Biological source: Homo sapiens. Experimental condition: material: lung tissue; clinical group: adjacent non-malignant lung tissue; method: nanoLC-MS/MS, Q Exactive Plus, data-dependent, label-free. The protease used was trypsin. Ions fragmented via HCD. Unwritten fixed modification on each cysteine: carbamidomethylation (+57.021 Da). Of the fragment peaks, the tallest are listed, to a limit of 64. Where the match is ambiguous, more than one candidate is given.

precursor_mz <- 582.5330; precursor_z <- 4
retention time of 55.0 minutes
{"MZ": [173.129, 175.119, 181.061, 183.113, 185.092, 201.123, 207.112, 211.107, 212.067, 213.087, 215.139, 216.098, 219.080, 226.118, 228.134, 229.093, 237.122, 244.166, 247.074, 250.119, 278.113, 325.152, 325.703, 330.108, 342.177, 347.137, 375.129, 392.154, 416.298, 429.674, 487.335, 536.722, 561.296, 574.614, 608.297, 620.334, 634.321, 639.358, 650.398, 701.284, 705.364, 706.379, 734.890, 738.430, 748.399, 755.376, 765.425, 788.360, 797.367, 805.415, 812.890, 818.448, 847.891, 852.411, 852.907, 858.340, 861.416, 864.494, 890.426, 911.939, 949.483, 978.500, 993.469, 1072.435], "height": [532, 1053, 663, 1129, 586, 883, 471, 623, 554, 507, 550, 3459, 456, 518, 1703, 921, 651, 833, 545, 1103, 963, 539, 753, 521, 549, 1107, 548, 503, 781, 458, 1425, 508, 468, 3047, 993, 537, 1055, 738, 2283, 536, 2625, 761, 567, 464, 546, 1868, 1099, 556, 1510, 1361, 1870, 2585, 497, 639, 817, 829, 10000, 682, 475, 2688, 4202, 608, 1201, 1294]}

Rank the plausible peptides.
{"INNYTPDMNREDVDYAIRK": "99%"}

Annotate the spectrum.
416.30: y3, 487.34: y4, 650.40: y5, 325.70: y5++, 765.43: y6, 864.49: y7, 755.38: y12++, 812.89: y13++, 861.42: y14++, 574.61: y14+++, 911.94: y15++, 608.30: y15+++, 993.47: y16++, 228.13: b2, 342.18: b3, 748.40: y6-NH3, 852.41: y14-H2O++, 852.91: y14-NH3++, 211.11: b2-NH3, 325.15: b3-NH3, 185.09: int PD-CO, 213.09: int PD, 219.08: int DM-CO, 229.09: int NN, 247.07: int DM, 250.12: int NY-CO, 278.11: int NY, 392.15: int NNY

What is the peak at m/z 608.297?
At m/z 608.297 the ion is y15+++, which denotes the last 15 residues (TPDMNREDVDYAIRK), charge 3+.

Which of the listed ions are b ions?
b2 and b3.

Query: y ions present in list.
y3, y4, y5, y6, y7, y12, y13, y14, y15 and y16.

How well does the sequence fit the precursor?
By calculation the m/z is 582.5326, which means an error of +0.7 ppm.